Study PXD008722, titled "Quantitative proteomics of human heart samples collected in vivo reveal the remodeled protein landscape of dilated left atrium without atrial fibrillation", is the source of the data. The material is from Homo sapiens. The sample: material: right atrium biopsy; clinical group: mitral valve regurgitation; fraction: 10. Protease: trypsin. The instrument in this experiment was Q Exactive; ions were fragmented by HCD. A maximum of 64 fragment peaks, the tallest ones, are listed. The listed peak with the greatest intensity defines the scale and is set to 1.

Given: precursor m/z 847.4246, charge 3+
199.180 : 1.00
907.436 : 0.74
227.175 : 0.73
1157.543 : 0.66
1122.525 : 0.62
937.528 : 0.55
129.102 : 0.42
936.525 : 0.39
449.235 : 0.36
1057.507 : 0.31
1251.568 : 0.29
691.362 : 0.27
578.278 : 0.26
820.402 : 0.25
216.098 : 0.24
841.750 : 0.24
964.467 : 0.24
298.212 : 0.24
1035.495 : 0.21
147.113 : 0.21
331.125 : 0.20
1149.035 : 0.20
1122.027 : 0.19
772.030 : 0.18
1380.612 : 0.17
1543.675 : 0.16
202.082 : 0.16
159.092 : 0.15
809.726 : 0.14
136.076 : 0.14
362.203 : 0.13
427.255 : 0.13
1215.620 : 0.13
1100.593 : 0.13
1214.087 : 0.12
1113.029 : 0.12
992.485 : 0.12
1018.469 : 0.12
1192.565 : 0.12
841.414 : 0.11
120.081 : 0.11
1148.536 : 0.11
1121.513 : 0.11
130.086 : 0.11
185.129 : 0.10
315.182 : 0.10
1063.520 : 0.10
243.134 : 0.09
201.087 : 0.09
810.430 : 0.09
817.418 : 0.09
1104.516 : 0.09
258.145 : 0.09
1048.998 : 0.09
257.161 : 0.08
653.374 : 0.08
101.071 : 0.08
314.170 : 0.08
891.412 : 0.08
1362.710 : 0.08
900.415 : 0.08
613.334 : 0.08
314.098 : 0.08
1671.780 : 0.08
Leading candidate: ILAEWKQKYEESQSELESSQK
How sure: very strong
Other contenders: -
Mods: none
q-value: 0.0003
Residues whose order the peaks leave open: S19-Q20
Assigned peaks: 199.180: a2; 907.436: y8; 227.175: b2; 1157.543: y19++; 1122.525: y10; 129.102: y1-H2O; 449.235: y4; 1057.507: y17++; 1251.568: y11; 691.362: y6; 578.278: y5; 820.402: y7; 216.098: SQ internal; 841.750: p-NH3+++; 964.467: y16++; 298.212: b3; 1035.495: y9; 147.113: y1; 1149.035: y19-NH3++; 1122.027: y18++; 772.030: y19+++; 1380.612: y12; 1543.675: y13; 159.092: immonium W; 809.726: y20+++; 136.076: immonium Y; 362.203: y3; 427.255: b4; 1214.087: y20++; 1113.029: y18-H2O++; 1018.469: y9-NH3; 841.414: p-H2O+++; 1148.536: y19-H2O++; 130.086: y1-NH3; 185.129: LA internal; 315.182: WK internal; 243.134: EL internal; 201.087: AE internal; 817.418: b13++; 1104.516: y10-H2O; 258.145: y2-NH3; 1048.998: y17-NH3++; 257.161: y2-H2O; 101.071: immonium Q; 314.170: LAE internal; 891.412: y15-H2O++; 900.415: y15++; 613.334: b5; 1671.780: y14